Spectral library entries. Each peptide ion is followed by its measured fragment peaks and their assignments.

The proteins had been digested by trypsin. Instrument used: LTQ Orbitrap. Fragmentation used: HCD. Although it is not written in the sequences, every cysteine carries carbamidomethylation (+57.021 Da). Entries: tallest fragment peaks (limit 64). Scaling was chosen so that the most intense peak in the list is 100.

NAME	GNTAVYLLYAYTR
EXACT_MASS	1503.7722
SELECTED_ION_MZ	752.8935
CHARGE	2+
Peak m/z	I(rel) (%)	ion
120.081	35.9
123.621	5.7
129.103	11.7
130.087	5.5
133.043	6.3
136.076	30.6	Y immonium
147.113	7.0
155.081	5.3
159.092	7.4
169.134	18.2
171.113	6.3
172.072	5.5	b2
175.119	17.6	y1
183.149	7.0
185.165	6.4
197.129	7.8
199.108	12.9
201.123	12.4
211.145	5.8
216.098	5.3
217.136	17.7
227.102	15.4
228.135	6.0
229.119	6.5
237.125	5.7
245.132	14.2
255.108	8.9	b3-H2O
267.116	66.0
274.187	10.7
276.135	6.0
295.111	62.3
300.157	6.6
302.151	6.0
314.137	7.7
326.147	5.7	b4-H2O
394.178	5.2
427.219	5.5
461.219	5.5
500.283	20.8
556.790	18.6
644.375	6.9
673.329	10.8	y5
686.362	20.2
735.352	5.4
759.399	13.9
786.417	11.0	y6
815.462	5.1
872.487	7.8
886.479	26.7
899.504	9.9	y7
900.494	6.8
959.528	6.7
967.451	6.0
986.523	18.0
1015.522	16.9
1016.548	10.9
1017.574	6.3
1062.560	29.1	y8
1112.575	100.0
1161.624	11.2	y9
1162.646	6.6
1194.564	6.3
1211.643	6.5
1261.653	14.8
Estimated confidence: almost certain, 99%

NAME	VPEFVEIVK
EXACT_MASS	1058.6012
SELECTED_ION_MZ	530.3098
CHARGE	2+
Peak m/z	I(rel) (%)	ion
120.081	26.7	F immonium
129.102	69.2	y1-H2O
130.087	14.7	y1-NH3
133.061	4.3
136.076	21.1
147.113	27.7	y1
157.134	11.9
159.092	6.3
169.133	13.6	a2
173.129	8.9
175.119	16.4
183.113	4.4
183.150	6.7
185.165	10.3
197.128	16.7	b2
199.107	24.0
199.181	35.3
201.124	10.2
207.113	8.5
211.144	9.8
215.139	15.9
227.102	28.1
227.176	15.2
229.117	6.5
230.150	11.7
243.134	8.9
246.182	6.7	y2
286.142	9.6
374.164	6.3
374.213	8.2
376.188	6.6	internal-EFV
381.203	19.7
399.213	7.0
403.231	6.1
427.208	9.3
471.767	4.3	y8-H2O 2+
473.242	5.4	b4
480.686	4.4
480.774	100.0	y8 2+
487.302	9.6
488.306	10.8	y4
502.301	4.3
505.228	5.1	internal-EFVE
555.361	5.9
558.337	13.6
587.380	12.0	y5
588.376	4.6
589.334	10.4
590.327	8.3
602.283	16.3	internal-PEFVE
646.381	8.8
657.403	8.4
701.348	4.6	b6
704.355	19.6
715.369	12.6	internal-PEFVEI
734.444	40.5	y6
745.447	7.1
817.451	11.4
821.476	8.4
845.482	4.2	y7-H2O
863.488	39.6	y7
960.547	18.3	y8
1030.610	9.6
1031.608	33.5
Estimated confidence: almost certain, 99%